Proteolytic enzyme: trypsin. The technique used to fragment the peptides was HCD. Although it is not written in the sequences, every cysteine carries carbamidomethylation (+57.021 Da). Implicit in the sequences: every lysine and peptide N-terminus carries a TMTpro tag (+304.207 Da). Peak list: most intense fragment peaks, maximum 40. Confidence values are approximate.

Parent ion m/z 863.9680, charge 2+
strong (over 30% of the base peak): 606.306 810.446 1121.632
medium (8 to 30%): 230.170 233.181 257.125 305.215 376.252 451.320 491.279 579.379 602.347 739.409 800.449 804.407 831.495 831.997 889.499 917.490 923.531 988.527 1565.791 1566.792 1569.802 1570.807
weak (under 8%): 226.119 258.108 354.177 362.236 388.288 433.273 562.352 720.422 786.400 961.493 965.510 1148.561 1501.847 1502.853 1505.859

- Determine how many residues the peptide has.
  10 residues in total.

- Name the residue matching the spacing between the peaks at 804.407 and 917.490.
  Gap 113.083: leucine or isoleucine (L/I), residue mass 113.084.

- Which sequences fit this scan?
  GEDPTIACQK, probability 0.99

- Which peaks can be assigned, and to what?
  451.320 y1, 579.379 y2, 739.409 y3, 810.446 y4, 923.531 y5, 1121.632 y7, 362.236 b1, 491.279 b2, 606.306 b3, 804.407 b5, 917.490 b6, 988.527 b7, 1148.561 b8, 562.352 y2-17, 786.400 b5-18, 889.499 a6, 305.215 cleaved tag

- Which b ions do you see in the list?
  b1, b2, b3, b5, b6, b7 and b8.

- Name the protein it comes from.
  N(4)-(beta-N-acetylglucosaminyl)-L-asparaginase (AGA, P20933, Homo sapiens), residues 279 to 288.

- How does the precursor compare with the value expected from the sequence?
  The calculated value is m/z 863.9681, and the resulting error is -0.1 ppm.